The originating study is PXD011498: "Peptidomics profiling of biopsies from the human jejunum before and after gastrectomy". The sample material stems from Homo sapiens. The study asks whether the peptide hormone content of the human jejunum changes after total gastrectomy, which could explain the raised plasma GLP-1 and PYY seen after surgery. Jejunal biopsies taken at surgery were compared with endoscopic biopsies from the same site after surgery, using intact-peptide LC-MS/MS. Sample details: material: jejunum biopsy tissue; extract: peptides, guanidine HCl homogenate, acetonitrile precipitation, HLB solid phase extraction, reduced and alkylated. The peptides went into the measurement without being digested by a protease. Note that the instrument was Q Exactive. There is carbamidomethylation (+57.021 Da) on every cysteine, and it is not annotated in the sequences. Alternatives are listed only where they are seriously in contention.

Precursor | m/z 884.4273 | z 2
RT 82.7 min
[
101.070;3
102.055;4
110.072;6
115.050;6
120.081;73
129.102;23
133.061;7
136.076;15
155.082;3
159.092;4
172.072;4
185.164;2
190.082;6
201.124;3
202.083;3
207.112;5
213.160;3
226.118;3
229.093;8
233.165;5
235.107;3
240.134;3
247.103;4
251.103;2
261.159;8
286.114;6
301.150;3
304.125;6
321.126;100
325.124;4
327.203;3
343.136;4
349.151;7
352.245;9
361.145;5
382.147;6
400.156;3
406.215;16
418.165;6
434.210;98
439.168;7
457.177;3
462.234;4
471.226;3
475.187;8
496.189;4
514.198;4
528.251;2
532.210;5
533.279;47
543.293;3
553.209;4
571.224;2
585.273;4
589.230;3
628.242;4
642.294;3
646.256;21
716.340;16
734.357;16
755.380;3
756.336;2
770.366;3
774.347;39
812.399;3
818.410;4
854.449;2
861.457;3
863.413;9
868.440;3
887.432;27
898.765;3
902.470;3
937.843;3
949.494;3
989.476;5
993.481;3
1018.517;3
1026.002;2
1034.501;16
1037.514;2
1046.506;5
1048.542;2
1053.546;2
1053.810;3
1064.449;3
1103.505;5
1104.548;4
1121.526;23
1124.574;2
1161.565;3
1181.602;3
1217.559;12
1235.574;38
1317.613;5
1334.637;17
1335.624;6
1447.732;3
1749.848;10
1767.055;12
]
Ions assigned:
- y2 +GG, 133.061
- y3 +G, 190.082
- y4 +G, 247.103
- y5 +G, 304.125
- y6 +G, 361.145
- y7 +G, 418.165
- y8 +G, 475.187
- y9 +G, 532.210
- y10 +G, 589.230
- y11 +G, 646.256
- y12 +K, 774.347
- y13 +L, 887.432
- y14 +F, 1034.501
- y15 +S, 1121.526
- y16 +N, 1235.574
- y17 +V, 1334.637
- y18 +L, 1447.732
- b2 +[Acetyl]-MF, 321.126
- b3 +L, 434.210
- b4 +V, 533.279
- b6 +NS, 734.357
- b18^2+, 818.410
- y2-H2O, 115.050
- y3-H2O, 172.072
- y4-H2O, 229.093
- y15-H2O, 1103.505
- y16-H2O, 1217.559
- y17-NH3, 1317.613
- b6-H2O, 716.340
- b7-H2O, 863.413
- a3, 406.215
- internal LV-CO, 185.164
- internal NS, 202.083
- internal SF-CO, 207.112
- internal LV, 213.160
- internal FL-CO, 233.165
- internal SF, 235.107
- internal FL, 261.159
- internal VNS, 301.150
- internal LVN, 327.203
- internal NSF, 349.151
- internal NSFL, 462.234
- imm. F, 120.081
Putative IDs: {"[Acetyl]-MFLVNSFLKGGGGGGGGGGG": "firm"}
PTMs: acetylation on the N-terminus
Elemental formula: C77H118N22O24S
Calculated monoisotopic mass: 1766.8410 Da
Share of listed intensity explained: 74%
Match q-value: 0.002
Protein match: Calpain small subunit 1 (CAPNS1, P04632)
Position in protein: 1-20
Taxon: Homo sapiens
Precursor neutral mass: 1766.840 Da